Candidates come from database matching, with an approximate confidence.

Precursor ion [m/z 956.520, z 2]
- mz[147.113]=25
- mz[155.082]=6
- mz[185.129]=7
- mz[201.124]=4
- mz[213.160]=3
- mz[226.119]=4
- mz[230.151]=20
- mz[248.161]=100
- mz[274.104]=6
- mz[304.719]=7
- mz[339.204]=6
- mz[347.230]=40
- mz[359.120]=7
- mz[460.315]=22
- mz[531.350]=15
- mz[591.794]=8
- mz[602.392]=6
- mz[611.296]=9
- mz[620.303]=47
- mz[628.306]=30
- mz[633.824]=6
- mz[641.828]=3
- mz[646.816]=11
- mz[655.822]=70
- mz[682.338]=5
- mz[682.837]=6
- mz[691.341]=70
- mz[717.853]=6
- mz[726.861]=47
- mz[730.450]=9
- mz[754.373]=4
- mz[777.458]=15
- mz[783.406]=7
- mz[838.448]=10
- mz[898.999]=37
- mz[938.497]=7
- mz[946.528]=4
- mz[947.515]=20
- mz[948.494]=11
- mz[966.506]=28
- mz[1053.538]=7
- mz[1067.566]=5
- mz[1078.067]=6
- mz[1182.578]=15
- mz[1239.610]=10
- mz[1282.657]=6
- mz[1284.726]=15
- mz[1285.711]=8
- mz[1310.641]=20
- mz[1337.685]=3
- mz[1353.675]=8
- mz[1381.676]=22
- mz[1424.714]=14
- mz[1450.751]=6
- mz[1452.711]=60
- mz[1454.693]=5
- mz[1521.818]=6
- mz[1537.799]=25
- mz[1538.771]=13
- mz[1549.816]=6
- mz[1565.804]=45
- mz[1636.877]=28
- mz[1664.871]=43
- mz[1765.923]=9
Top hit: DGGELRPLQSEGAAALVTK
Confidence in the match: 90%
Modified residues: none
Calculated monoisotopic mass: 1911.0062 Da
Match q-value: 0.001
Protein: Prolyl hydroxylase EGLN2 (EGLN2, Q96KS0)
Position in protein: 84-102
Protein's organism: Homo sapiens
Peptide ends: one end was not made by the enzyme
Fragment assignments: 147.113 y1 | 185.129 internal AL | 201.124 internal VT | 213.160 internal LV | 230.151 y2-H2O | 248.161 y2 | 274.104 internal SEG | 339.204 internal PLQ | 347.230 y3 | 359.120 b4 | 460.315 y4 | 531.350 y5 | 591.794 b11++ | 602.392 y6 | 611.296 b12-H2O++ | 620.303 b12++ | 628.306 b6 | 646.816 b13-H2O++ | 655.822 b13++ | 682.338 b14-H2O++ | 682.837 b14-NH3++ | 691.341 b14++ | 717.853 b15-H2O++ | 726.861 b15++ | 730.450 y8 | 777.458 y15++ | 783.406 b16++ | 838.448 b8 | 898.999 y18++ | 946.528 y10 | 947.515 precursor-H2O++ | 948.494 b9-H2O | 966.506 b9 | 1053.538 b10 | 1182.578 b11 | 1239.610 b12 | 1284.726 y13 | 1310.641 b13 | 1353.675 a14 | 1381.676 b14 | 1424.714 a15 | 1452.711 b15 | 1537.799 a16 | 1565.804 b16 | 1636.877 a17 | 1664.871 b17 | 1765.923 b18

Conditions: The sample was taken from Homo sapiens. Digestion was done with trypsin. Spectra were recorded on Q Exactive using HCD fragmentation.